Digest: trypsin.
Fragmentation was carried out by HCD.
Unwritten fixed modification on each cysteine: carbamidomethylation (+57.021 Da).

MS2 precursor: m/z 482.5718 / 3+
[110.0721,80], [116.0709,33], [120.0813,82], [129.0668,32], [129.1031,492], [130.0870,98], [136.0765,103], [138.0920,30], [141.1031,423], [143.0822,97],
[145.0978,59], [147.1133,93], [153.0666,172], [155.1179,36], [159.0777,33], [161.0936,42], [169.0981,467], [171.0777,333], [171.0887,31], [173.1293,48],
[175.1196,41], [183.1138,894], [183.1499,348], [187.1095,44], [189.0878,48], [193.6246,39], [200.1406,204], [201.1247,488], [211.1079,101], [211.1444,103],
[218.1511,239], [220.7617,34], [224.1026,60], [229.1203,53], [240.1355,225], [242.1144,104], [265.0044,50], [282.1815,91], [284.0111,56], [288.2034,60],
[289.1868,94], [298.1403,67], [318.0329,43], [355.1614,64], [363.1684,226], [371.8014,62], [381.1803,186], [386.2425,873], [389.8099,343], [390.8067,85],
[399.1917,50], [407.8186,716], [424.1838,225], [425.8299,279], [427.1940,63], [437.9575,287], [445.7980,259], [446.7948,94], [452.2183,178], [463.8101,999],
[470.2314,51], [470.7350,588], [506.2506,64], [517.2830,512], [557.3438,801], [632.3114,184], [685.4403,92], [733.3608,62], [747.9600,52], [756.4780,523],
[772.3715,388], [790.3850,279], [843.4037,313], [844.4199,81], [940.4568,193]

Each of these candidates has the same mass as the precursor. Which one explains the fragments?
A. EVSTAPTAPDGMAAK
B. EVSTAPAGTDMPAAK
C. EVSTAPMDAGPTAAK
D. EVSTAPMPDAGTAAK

Option B.

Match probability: 99%
Fragment assignments:
129.1031 → y1-H2O
130.0870 → y1-NH3
145.0978 → y3++
147.1133 → y1
193.6246 → y4++
200.1406 → y2-H2O
201.1247 → a2
211.1079 → b2-H2O
218.1511 → y2
229.1203 → b2
240.1355 → int APA
289.1868 → y3
298.1403 → b3-H2O
386.2425 → y4
399.1917 → b4-H2O
470.2314 → b5-H2O
470.7350 → y10-H2O++
506.2506 → y11-H2O++
517.2830 → y5
632.3114 → y6
733.3608 → y7
772.3715 → y8-H2O
790.3850 → y8
843.4037 → y9-H2O
940.4568 → y10-H2O